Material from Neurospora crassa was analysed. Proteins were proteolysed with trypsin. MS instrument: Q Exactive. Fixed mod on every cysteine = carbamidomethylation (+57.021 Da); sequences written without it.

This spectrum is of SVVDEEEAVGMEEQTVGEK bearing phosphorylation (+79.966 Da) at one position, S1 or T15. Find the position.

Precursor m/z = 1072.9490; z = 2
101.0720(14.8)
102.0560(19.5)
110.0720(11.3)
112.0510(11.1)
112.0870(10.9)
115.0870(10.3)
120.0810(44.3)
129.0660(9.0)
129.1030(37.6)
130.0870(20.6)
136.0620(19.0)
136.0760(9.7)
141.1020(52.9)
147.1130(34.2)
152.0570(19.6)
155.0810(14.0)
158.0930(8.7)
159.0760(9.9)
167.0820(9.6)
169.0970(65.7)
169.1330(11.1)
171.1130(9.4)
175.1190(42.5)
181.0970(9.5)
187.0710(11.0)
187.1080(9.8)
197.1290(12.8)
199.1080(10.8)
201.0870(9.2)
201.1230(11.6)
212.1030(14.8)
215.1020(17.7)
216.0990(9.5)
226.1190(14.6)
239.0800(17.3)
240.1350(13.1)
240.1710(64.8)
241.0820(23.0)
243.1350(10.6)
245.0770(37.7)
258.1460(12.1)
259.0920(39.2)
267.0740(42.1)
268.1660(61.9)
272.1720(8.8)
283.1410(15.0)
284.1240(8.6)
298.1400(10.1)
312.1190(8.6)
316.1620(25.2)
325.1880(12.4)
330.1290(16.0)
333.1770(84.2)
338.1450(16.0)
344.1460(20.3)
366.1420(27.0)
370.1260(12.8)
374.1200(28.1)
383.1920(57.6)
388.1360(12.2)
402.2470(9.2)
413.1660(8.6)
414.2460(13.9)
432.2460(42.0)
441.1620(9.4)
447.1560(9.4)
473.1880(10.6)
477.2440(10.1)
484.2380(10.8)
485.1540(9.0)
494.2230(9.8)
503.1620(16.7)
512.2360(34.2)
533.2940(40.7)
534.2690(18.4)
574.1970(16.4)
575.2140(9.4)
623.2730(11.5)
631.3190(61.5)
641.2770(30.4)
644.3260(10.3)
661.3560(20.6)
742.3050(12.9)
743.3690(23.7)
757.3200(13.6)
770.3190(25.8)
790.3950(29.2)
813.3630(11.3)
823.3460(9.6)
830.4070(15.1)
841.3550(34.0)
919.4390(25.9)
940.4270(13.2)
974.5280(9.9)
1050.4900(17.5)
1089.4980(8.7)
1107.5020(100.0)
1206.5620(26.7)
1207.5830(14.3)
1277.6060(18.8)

The evidence from b(2) at 267.0740, y(5) at 533.2940 and y(10) at 1107.5020 fits S1 and not T15. Modification site S1, peptide S[+79.9663]VVDEEEAVGMEEQTVGEK.

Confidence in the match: 99%
Fragment ions:
  101.0720 Imm-Q
  102.0560 Imm-E
  129.1030 y(1)-18
  130.0870 y(1)-17
  147.1130 y(1)
  159.0760 internal GE-28
  169.0970 b(2)-98
  171.1130 internal AV
  187.0710 internal GE
  187.1080 internal VD-28
  201.0870 internal EA
  201.1230 internal TV
  215.1020 internal VD
  239.0800 a(2)
  241.0820 internal EE-18
  245.0770 internal DE
  258.1460 y(2)-18
  259.0920 internal EE
  267.0740 b(2)
  268.1660 b(3)-98
  312.1190 internal EEA-18
  330.1290 internal EEA
  333.1770 y(3)
  338.1450 a(3)
  344.1460 internal VDE
  366.1420 b(3)
  370.1260 internal EEE-18
  374.1200 internal DEE
  383.1920 b(4)-98
  388.1360 internal EEE
  432.2460 y(4)
  447.1560 internal GMEE
  473.1880 internal VDEE
  503.1620 internal DEEE
  512.2360 b(5)-98
  533.2940 y(5)
  641.2770 b(6)-98
  644.3260 y(6)-17
  661.3560 y(6)
  770.3190 b(7)-98
  790.3950 y(7)
  841.3550 b(8)-98
  919.4390 y(8)
  940.4270 b(9)-98
  1089.4980 y(10)-18
  1107.5020 y(10)
  1206.5620 y(11)
  1277.6060 y(12)